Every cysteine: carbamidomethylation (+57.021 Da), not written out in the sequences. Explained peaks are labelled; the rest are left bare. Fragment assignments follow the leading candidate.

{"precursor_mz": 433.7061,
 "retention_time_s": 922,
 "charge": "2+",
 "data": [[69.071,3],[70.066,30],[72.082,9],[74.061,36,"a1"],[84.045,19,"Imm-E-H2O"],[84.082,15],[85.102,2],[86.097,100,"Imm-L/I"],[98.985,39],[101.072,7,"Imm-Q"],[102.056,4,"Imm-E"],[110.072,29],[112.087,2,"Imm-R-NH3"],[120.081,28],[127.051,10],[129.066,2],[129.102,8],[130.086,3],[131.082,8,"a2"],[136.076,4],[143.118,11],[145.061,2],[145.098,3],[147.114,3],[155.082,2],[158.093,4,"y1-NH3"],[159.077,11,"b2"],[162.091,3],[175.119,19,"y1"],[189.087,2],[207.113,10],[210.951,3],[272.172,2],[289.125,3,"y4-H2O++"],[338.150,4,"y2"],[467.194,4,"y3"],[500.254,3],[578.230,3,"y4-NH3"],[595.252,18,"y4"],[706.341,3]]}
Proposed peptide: TGIQEM[+31.9898]R
Probability correct: 0.90
Lower-ranked matches: none in contention
Molecular formula: C33H59N11O14S; Error: +1.5 ppm; Share of listed intensity explained: 52%; Species: Homo sapiens; Precursor neutral mass: 865.398 Da; Order not shown by the fragments: T1-G2

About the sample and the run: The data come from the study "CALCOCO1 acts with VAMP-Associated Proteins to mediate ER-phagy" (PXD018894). Source organism: Homo sapiens. Sample conditions: strain: Flp-In T-REx HEK293; material: cell lysate; genotype: stable expression of EGFP-CALCOCO1; treatment: bait: EGFP-CALCOCO1; extract: GFP immunoprecipitate. Enzyme: trypsin. Spectra were acquired by HCD fragmentation; the instrument was Q Exactive.